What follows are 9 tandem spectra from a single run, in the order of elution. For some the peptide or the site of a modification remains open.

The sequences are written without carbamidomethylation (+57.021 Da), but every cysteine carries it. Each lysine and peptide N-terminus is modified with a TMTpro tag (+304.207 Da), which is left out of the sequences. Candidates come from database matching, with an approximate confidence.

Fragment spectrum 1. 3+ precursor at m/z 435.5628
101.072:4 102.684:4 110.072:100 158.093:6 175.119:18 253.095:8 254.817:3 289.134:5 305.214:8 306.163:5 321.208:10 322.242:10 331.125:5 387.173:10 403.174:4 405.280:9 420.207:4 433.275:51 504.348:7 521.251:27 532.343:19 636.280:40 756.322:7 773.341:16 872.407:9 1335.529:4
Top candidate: QVHDTNMR - high, 99%
Elemental formula: C47[13C]7H90N16[15N]2O17S; Measured neutral mass: 1303.667 Da; Order not fixed by the main ion series: none
Peak identities: y(1) = 175.119, y(2) = 306.163, y(3) = 420.207, y(4) = 521.251, y(5) = 636.280, y(6) = 773.341, y(6)^2 = 387.173, y(7) = 872.407, b(1) = 433.275, b(2) = 532.343, y(1)-NH3 = 158.093, y(2)-NH3 = 289.134, y(3)-NH3 = 403.174, y(6)-NH3 = 756.322, a(1) = 405.280, a(2) = 504.348, internal HD = 253.095, internal DTN = 331.125, Imm-Q = 101.072, Imm-H = 110.072, cleaved tag = 305.214

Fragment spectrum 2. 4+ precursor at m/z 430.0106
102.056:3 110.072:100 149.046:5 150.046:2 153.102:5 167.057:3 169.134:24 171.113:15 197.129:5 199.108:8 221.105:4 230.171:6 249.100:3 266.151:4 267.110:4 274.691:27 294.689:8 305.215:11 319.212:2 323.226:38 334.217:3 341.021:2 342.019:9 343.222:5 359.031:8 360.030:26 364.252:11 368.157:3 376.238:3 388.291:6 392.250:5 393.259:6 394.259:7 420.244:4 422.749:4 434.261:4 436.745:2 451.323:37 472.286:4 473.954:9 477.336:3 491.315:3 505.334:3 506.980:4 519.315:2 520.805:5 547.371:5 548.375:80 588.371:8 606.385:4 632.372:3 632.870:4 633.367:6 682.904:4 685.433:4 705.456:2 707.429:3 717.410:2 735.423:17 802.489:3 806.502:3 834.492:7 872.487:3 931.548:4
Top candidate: TPVSITEHPK - fairly high, 90%
Elemental formula: C65[13C]14H131N15[15N]4O22; Species: Mus musculus; Measured neutral mass: 1716.013 Da; Order not fixed by the main ion series: T1-E7
Peak identities: y(1) = 451.323, y(2) = 548.375, y(2)^2 = 274.691, y(3) = 685.433, y(3)^2 = 343.222, internal PV-CO = 169.134, internal PV = 197.129, internal EH-H2O = 249.100, internal EH = 267.110, internal TEH = 368.157, Imm-E = 102.056, Imm-H = 110.072, cleaved tag = 305.215

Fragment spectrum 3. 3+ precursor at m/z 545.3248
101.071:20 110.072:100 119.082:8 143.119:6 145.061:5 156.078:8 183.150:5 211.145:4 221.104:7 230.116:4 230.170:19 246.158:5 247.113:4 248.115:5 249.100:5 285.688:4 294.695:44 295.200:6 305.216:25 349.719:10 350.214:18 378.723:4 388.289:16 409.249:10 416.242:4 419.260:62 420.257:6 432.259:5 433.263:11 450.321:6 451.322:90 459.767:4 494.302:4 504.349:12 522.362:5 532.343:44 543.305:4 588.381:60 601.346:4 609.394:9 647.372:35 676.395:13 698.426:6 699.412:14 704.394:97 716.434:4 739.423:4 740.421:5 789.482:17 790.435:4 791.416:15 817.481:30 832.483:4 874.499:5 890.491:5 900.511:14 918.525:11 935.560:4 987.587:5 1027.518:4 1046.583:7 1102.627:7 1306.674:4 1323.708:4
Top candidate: NLGDRWHK - medium, 80%
Measured neutral mass: 1632.953 Da
Peak identities: y(1) = 451.322, y(2) = 588.381, y(2)^2 = 294.695, b(1) = 419.260, b(2) = 532.343, b(4) = 704.394, b(6) = 1046.583, a(2) = 504.349, a(4) = 676.395, parent^2 = 817.481, Imm-H = 110.072, cleaved tag = 305.216

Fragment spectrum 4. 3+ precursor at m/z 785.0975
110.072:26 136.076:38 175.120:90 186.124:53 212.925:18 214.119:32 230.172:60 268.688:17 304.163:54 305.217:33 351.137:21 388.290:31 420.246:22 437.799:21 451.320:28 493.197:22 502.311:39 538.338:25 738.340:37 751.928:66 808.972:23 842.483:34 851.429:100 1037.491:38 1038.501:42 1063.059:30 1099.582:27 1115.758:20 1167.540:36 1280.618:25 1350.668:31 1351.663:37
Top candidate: KHEAIEADIAAYEER - high, 99%
Elemental formula: C91[13C]14H167N23[15N]4O33; Species: Mus musculus; Measured neutral mass: 2352.271 Da; Order not fixed by the main ion series: K1-H2, A4-E6, A7-D8, A10-E13
Peak identities: y(1) = 175.120, y(2) = 304.163, y(6) = 738.340, y(7) = 851.429, y(9) = 1037.491, y(12) = 1350.668, b(2)^2 = 437.799, b(3)^2 = 502.311, b(8)^2 = 751.928, internal AYEE = 493.197, Imm-H = 110.072, Imm-Y = 136.076, cleaved tag = 305.217, y(9) M+1 = 1038.501, y(12) M+1 = 1351.663

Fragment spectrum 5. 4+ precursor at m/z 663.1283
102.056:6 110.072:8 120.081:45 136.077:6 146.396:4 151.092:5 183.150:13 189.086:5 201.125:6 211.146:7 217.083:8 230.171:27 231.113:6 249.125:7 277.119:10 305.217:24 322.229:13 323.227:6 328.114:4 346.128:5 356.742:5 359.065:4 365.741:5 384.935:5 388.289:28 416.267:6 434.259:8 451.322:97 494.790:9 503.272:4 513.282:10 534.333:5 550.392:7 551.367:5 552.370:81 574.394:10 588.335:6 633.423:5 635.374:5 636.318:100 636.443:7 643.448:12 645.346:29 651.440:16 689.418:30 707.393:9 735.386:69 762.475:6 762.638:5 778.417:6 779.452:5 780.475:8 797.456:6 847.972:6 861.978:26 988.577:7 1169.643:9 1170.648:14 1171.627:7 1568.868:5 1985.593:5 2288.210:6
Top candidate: ESDVPLKSEEFEVTK - high, 99%
Elemental formula: C100[13C]21H196N20[15N]6O38; Species: Mus musculus; Measured neutral mass: 2648.484 Da; Order not fixed by the main ion series: S2-D3, P5-K7, S8-E9
Peak identities: y(1) = 451.322, y(2) = 552.370, y(3) = 651.440, y(4) = 780.475, b(1) = 434.259, b(3) = 636.318, b(4) = 735.386, b(7)^2 = 689.418, b(9)^2 = 797.456, b(10)^2 = 861.978, y(3)-H2O = 633.423, y(4)-H2O = 762.475, a(4) = 707.393, internal PL-CO = 183.150, internal SE-CO = 189.086, internal VT = 201.125, internal PL = 211.146, internal SE = 217.083, internal EF-CO = 249.125, internal EF = 277.119, internal SEE-H2O = 328.114, internal SEE = 346.128, internal PLK = 643.448, Imm-E = 102.056, Imm-F = 120.081, cleaved tag = 305.217

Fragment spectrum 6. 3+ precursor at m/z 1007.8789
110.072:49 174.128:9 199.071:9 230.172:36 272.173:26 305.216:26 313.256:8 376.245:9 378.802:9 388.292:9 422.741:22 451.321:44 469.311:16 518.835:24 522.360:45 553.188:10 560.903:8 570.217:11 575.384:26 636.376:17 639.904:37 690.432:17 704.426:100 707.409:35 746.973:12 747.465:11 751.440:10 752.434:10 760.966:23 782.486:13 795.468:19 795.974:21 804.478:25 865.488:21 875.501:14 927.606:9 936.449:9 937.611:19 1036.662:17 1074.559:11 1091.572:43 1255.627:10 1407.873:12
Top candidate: AKEVLEEISCYPENNDAK - high, 99%
Elemental formula: C113[13C]21H216N26[15N]6O43S; Species: Mus musculus; Measured neutral mass: 3020.615 Da; Order not fixed by the main ion series: K2-E3, C10-Y11, P12-E13, N15-D16
Peak identities: y(1) = 451.321, y(2) = 522.360, y(4) = 751.440, y(5) = 865.488, y(7) = 1091.572, b(1) = 376.245, b(3) = 937.611, b(3)^2 = 469.311, b(4) = 1036.662, b(4)^2 = 518.835, b(5)^2 = 575.384, b(6)^2 = 639.904, b(7)^2 = 704.426, b(8)^2 = 760.966, b(9)^2 = 804.478, y(7)-NH3 = 1074.559, b(9)-H2O^2 = 795.468, b(9)-NH3^2 = 795.974, b(10)-H2O^2 = 875.501, internal PENND = 570.217, cleaved tag = 305.216

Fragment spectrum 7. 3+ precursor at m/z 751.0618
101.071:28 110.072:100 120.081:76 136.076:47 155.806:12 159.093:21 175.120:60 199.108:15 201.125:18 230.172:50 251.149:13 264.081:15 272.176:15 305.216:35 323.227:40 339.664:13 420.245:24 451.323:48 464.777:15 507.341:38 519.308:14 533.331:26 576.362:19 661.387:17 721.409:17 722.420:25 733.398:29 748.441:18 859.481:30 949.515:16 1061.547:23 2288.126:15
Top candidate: DLQSSNQLSDHISSLFR - fairly high, 90%
Elemental formula: C90[13C]7H156N26[15N]2O33; Species: Mus musculus; Measured neutral mass: 2250.164 Da; Order not fixed by the main ion series: S4-N6, Q7-L8, S9-D10, I12-F16
Peak identities: y(1) = 175.120, y(6) = 722.420, y(7) = 859.481, y(9) = 1061.547, b(1) = 420.245, b(2) = 533.331, b(3) = 661.387, b(6) = 949.515, internal LS = 201.125, Imm-Q = 101.071, Imm-H = 110.072, Imm-F = 120.081, cleaved tag = 305.216

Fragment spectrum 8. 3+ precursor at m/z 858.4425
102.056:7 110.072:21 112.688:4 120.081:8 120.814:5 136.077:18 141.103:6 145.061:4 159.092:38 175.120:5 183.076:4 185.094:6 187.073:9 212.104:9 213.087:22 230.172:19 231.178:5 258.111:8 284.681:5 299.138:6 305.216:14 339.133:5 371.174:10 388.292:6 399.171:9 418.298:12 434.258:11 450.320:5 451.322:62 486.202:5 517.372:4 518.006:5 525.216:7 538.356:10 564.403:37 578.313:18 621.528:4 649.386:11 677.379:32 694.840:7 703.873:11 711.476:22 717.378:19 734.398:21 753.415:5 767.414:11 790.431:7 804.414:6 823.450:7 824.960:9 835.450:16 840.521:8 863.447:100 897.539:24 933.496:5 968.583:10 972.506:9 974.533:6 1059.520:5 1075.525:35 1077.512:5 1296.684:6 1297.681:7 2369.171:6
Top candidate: ESGVGEPDWSGAEAGEFLK - high, 99%
Elemental formula: C102[13C]14H175N23[15N]4O38; Species: Mus musculus; Measured neutral mass: 2572.306 Da; Order not fixed by the main ion series: S2-G3, P7-D8, W9-E13
Peak identities: y(1) = 451.322, y(2) = 564.403, y(3) = 711.476, y(4) = 840.521, y(5) = 897.539, y(6) = 968.583, b(1) = 434.258, b(3) = 578.313, b(4) = 677.379, b(5) = 734.398, b(6) = 863.447, b(8) = 1075.525, a(4) = 649.386, a(6) = 835.450, internal SG = 145.061, internal PD-CO = 185.094, internal GE = 187.073, internal PD = 213.087, internal GAE = 258.111, internal PDW = 399.171, internal PDWS = 486.202, Imm-E = 102.056, Imm-F = 120.081, Imm-W = 159.092, cleaved tag = 305.216

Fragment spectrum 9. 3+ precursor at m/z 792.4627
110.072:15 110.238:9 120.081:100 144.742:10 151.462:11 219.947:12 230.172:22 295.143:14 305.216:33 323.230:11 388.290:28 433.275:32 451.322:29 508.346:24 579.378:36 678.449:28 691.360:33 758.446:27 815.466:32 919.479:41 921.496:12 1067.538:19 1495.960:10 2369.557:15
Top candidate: QPEVGPASMIVGNLVAGK - fairly high, 90%
Elemental formula: C93[13C]14H181N23[15N]4O30S; Species: Mus musculus; Measured neutral mass: 2374.366 Da; Order not fixed by the main ion series: P2-V4, P6-L14
Peak identities: y(1) = 451.322, y(2) = 508.346, y(3) = 579.378, y(4) = 678.449, b(1) = 433.275, b(4) = 758.446, b(5) = 815.466, cleaved tag = 305.216

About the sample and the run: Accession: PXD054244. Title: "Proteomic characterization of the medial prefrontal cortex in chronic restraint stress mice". The sample was taken from Mus musculus. Sample conditions: material: medial prefrontal cortex. The enzyme used for digestion was trypsin. What were the spectra measured on? Orbitrap Fusion Lumos.